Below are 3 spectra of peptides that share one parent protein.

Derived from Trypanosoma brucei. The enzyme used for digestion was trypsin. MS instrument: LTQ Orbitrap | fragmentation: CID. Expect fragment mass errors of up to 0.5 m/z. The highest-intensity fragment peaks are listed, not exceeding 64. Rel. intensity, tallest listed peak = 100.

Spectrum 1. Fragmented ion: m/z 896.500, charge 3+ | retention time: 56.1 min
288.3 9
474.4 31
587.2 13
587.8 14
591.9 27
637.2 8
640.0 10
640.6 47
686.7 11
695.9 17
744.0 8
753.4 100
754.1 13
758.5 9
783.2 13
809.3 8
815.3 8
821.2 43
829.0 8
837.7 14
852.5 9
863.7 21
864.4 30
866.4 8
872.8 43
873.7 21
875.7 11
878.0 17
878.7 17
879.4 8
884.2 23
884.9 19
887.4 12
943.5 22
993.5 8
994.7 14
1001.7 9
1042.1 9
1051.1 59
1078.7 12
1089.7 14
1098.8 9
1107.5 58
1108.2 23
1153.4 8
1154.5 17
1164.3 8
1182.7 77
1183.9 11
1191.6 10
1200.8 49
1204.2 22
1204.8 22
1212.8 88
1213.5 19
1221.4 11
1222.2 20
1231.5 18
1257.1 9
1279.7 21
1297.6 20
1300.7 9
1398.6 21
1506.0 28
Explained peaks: b14^2 753.4, y11 1182.7, b21^2 1051.1, b22^2 1107.5, b23^2 1200.8, y12-H2O^2 640.6, b17^2 or y7 872.8, y23^3 821.2, y3 474.4, b14 1506.0, y11^2 591.9, y8 943.5, y13 1398.6, y12 1297.6, y23-H2O^2 1222.2, y17^2 884.9, y23^2 1231.5, b13^2 695.9, b10 1089.7, b16^2 837.7, y4 587.2, y2 288.3, b21-H2O^2 1042.1, b22-H2O^2 1098.8, b24^2 1257.1, b20^2 1001.7, b12-NH3^2 637.2, y23-H2O^3 815.3
Hits:
#1 LLPPRQDVAVSLTDPAAADAVLWLR (confidence 0.99)

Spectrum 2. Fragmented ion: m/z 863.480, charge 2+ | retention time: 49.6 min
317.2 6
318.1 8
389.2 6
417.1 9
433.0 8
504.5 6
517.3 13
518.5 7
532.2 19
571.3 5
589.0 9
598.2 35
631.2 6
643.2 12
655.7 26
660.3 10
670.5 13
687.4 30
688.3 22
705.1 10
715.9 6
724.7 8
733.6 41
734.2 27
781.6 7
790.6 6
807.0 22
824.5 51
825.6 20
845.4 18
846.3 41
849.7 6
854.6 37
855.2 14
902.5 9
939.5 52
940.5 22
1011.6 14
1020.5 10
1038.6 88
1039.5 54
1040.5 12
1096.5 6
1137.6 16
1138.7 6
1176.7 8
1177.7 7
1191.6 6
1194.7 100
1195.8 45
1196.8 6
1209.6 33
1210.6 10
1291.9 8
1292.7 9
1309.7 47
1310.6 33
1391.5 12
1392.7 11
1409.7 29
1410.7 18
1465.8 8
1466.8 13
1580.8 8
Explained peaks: y12 1194.7, y10 1038.6, y9 939.5, y8 824.5, y13 1309.7, y12 isotope 1195.8, y15^2 733.6, parent-H2O^2 854.6, y12^2 598.2, b12 1209.6, y7 687.4, b14 1409.7, b13^2 or y13^2 655.7, y16^2 807.0, b7 688.3, y9 isotope 940.5, y8 isotope 825.6, b5 532.2, b14 isotope 1410.7, y11 1137.6, parent-NH3^2 855.2, y5 517.3, b15 1466.8, y7-NH3 or b7-H2O 670.5, y14^2 705.1, y10-H2O 1020.5, a7 660.3, b12 isotope 1210.6, y13-NH3 or b13-H2O 1292.7, b4 417.1, b9 902.5, b3 318.1, y12-H2O 1176.7, y15 1465.8, y3 317.2, y11 isotope 1138.7, a4 389.2, b12-H2O 1191.6, b16^2 790.6, b11 1096.5, b6-H2O 571.3
Hits:
#1 LFGVDGVVDHGITVGLK (confidence 0.99)

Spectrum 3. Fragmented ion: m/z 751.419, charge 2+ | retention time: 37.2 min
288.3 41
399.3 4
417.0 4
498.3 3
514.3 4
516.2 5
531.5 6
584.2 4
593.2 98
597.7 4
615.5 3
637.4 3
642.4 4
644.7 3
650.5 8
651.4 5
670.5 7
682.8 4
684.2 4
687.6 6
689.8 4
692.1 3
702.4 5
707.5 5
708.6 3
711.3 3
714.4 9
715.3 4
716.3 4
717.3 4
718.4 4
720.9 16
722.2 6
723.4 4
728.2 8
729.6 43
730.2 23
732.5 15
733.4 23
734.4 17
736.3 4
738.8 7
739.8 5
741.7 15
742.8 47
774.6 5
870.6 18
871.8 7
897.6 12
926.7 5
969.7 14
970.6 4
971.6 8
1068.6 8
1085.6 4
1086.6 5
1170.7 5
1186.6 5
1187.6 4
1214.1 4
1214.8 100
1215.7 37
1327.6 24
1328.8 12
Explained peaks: b11 1214.8, y10^2 593.2, parent-H2O^2 742.8, y2 288.3, b11 isotope 1215.7, b12 1327.6, y7-NH3 870.6, y8-NH3 969.7, b12 isotope 1328.8, y11^2 650.5, b9 971.6, y5-NH3 670.5, y7-NH3 isotope 871.8, y5 687.6, y4 531.5, b5 516.2, y6 774.6, y8-NH3 isotope 970.6, y4-NH3 514.3, b6 615.5, b5-H2O 498.3
Hits:
#1 TTDVVVISRNEIR (confidence 0.99)

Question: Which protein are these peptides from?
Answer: Uncharacterized protein (Tb10.61.3130, Q388M0).

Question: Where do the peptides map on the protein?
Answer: TTDVVVISRNEIR (133-145), LFGVDGVVDHGITVGLK (362-378), LLPPRQDVAVSLTDPAAADAVLWLR (465-489).

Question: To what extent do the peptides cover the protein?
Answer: The peptides include 55 of the 680 residues of the protein (8%).